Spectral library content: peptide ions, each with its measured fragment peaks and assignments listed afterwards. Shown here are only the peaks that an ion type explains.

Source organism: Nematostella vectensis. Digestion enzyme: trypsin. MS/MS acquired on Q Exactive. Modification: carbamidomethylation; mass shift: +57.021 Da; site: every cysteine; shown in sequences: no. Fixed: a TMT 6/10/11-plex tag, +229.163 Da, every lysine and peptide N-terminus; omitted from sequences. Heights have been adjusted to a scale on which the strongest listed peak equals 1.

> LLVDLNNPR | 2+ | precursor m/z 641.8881
112.087 (0.11) <imm(R-NH3)>
157.108 (0.03) <y1-H2O>
158.092 (0.11) <y1-NH3>
175.118 (0.37) <y1>
212.102 (0.02) <int(NP)>
228.133 (0.02) <int(LN)>
229.092 (0.02) <int(NN)>
230.169 (1.00) <intact tag>
255.144 (0.40) <y2-NH3>
272.171 (0.33) <y2>
315.258 (0.24) <a1>
328.185 (0.03) <int(LVD)>
342.175 (0.02) <int(LNN)>
343.253 (0.44) <b1>
369.187 (0.14) <y3-NH3>
386.212 (0.03) <y3>
428.340 (0.04) <a2>
456.337 (0.30) <b2>
483.229 (0.04) <y4-NH3>
500.255 (0.04) <y4>
527.408 (0.03) <a3>
555.405 (0.13) <b3>
613.339 (0.74) <y5>
632.876 (0.02) <p-H2O++>
633.370 (0.05) <p-NH3++>
670.432 (0.68) <b4>
711.332 (0.02) <y6-NH3>
728.366 (0.13) <y6>
755.515 (0.02) <a5>
783.515 (0.14) <b5>
827.433 (0.16) <y7>
897.558 (0.20) <b6>
940.517 (0.33) <y8>
983.603 (0.05) <a7>
994.570 (0.04) <b7-NH3>
1011.601 (0.12) <b7>
ID confidence: 99%